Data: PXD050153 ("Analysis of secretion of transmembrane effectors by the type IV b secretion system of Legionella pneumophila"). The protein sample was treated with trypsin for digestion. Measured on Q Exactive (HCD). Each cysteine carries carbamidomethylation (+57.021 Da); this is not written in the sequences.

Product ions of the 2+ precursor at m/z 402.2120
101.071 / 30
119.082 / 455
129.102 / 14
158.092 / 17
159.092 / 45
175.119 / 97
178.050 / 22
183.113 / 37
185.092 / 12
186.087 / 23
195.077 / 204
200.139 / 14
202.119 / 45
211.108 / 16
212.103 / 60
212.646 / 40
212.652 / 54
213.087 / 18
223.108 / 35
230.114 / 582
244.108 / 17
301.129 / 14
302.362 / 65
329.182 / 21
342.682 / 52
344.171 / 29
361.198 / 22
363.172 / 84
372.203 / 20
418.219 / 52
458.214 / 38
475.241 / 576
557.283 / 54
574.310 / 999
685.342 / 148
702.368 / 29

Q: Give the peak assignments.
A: 175.119 y1 +R; 361.198 y2 +W; 418.219 y3 +G; 475.241 y4 +G; 574.310 y5 +V; 702.368 y6 +Q; 230.114 b2 +TQ; 329.182 b3 +V; 158.092 y1-NH3; 344.171 y2-NH3; 458.214 y4-NH3; 557.283 y5-NH3; 685.342 y6-NH3; 212.103 b2-H2O; 213.087 b2-NH3; 202.119 a2; 244.108 internal GW; 301.129 internal GGW; 101.071 immonium Q; 159.092 immonium W

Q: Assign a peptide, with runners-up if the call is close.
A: {"TQVGGWR": "99%"}

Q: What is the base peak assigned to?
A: m/z 574.310, ion y5, the last 5 residues (VGGWR), charge 1+.

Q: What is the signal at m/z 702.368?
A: m/z: 702.368 | Ion: y6 | Description: the last 6 residues (QVGGWR), charge 1+

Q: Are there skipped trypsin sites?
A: Count: 0.